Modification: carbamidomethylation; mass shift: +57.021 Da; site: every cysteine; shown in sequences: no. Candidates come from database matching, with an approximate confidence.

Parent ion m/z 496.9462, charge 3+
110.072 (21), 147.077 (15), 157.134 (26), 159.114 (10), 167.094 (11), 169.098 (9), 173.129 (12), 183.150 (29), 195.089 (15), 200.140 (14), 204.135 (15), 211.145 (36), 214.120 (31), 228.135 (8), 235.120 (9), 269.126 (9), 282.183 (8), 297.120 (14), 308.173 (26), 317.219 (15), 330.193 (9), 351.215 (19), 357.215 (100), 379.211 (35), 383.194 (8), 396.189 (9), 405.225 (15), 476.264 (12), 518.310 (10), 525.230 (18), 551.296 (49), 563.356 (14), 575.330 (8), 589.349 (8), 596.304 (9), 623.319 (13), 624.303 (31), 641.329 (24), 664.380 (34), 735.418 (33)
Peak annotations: y2 = 147.08, y4 = 357.22, y6 = 551.30, y7 = 664.38, y8 = 735.42, b2 = 214.12, b7 = 641.33, b7-H2O = 623.32, b7-NH3 = 624.30, internal-GH-CO = 167.09, internal-PL-CO = 183.15, internal-GH = 195.09, internal-NI-CO = 200.14, internal-PL = 211.15, internal-NI = 228.14, internal-HP = 235.12, internal-LGH = 308.17, internal-ALGH = 379.21, internal-LGHP = 405.23, immonium H = 110.07
Leading candidate: VNIEGGAIALGHPLGA, 0.90
Molecular formula: C66H109N19O20
Theoretical neutral mass: 1487.8096 Da
Precursor mass error: +4.8 ppm
Bonds covered: 7 of 15
Taxon: Homo sapiens
Measured neutral mass: 1487.817 Da
Order not shown by the fragments: V1-N2, I3-A7, G11-H12, P13-L14, G15-A16

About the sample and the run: Material from Homo sapiens was analysed. Fragment ions were generated by HCD.